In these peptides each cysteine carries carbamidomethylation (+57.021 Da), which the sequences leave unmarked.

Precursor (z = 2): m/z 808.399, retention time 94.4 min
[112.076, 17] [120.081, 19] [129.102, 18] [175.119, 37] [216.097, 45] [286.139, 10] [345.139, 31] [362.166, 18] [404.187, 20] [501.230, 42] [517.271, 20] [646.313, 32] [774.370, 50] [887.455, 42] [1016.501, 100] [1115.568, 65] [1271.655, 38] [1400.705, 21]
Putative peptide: TNEK(fo)VELQELNDR (prob. 90%)
Explained intensity: 88%
Backbone bonds with an ion: 10 of 12
Measured neutral mass: 1614.783 Da
Order not shown by the fragments: T1-N2, N11-D12
Ion assignments:
- 1016.501: y8
- 1115.568: y9
- 774.370: y6
- 216.097: b2
- 501.230: b4
- 887.455: y7
- 1271.655: y10
- 175.119: y1
- 646.313: y5
- 345.139: b3
- 1400.705: y11
- 517.271: y4
- 404.187: y3
- 286.139: internal-EK(fo)

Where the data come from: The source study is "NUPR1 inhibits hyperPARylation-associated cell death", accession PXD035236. Sample origin: Homo sapiens. Sample conditions: strain: MiaPaCa-2; material: cell lysate immunoprecipitate; genotype: Flag-NUPR1 overexpression; treatment: glucose starvation; time: 24 h; extract: anti-Flag immunoprecipitation. Digestion of the proteins employed trypsin. Mass spectrometer: Q Exactive Plus. Fragmentation method: HCD.